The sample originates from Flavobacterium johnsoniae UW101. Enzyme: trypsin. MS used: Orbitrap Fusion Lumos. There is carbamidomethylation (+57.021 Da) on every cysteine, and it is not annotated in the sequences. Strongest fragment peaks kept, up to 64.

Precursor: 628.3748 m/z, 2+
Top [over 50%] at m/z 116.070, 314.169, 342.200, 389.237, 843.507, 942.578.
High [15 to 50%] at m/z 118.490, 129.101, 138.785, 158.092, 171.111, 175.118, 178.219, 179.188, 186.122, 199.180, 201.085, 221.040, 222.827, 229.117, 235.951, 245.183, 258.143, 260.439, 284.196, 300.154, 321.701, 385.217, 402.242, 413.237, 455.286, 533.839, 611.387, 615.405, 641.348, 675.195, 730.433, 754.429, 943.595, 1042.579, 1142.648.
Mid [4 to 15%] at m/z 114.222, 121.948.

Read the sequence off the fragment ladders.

Precursor m/z 628.3748, charge 2+, neutral mass 1254.735 Da.

y-ion series, C-terminus onward, starting at 19.018 (water plus a proton):
y(n) 389.237: +370.219 = an unassigned stretch
y(n) 615.405: +226.168 = a mass that would fit L/I + L/I
y(n) 730.433: +115.028 = D
y(n) 843.507: +113.074 = L/I
y(n) 942.578: +99.071 = V
y(n) 1142.648: +200.070 = a gap that fits A + E (order open)
From the last y ion up to MH+: 113.09 = L/I

b ions read from the N-terminal end; the starting point is a proton (1.007):
b2 171.111: +170.104 = a gap that fits A + V, or G + L/I (order open)
b3 314.169: +143.058 = E(+14.02)
b4 413.237: +99.068 = V
b6 641.348: +228.111 = a gap that fits D + L/I, or E + V, or M + P (order open)
b7 754.429: +113.081 = L/I

Between the cleavages of b 171.111 and y 1142.648, by the precursor mass: 57.01 = G
Between the cleavages of b 754.429 and y 389.237, by the precursor mass: 113.08 = L/I

So far the sequence reads LGE[Methyl]VLDLL(370.219 Da), with masses in place of the unread parts. Read L as L or I.

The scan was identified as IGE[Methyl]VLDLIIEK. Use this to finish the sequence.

The gap of 370.219 is IEK, calculated 370.222.
Peptide mass: 1254.744 Da (calculated).

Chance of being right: 90%
Peak assignments: 314.169: b3; 342.200: int LDL; 942.578: y8; 389.237: y3; 843.507: y7; 1142.648: y10; 129.101: y1-H2O; 300.154: int GE[Methyl]V; 730.433: y6; 455.286: int LDLI; 258.143: y2-H2O; 615.405: y5; 641.348: b6; 754.429: b7; 171.111: b2; 413.237: b4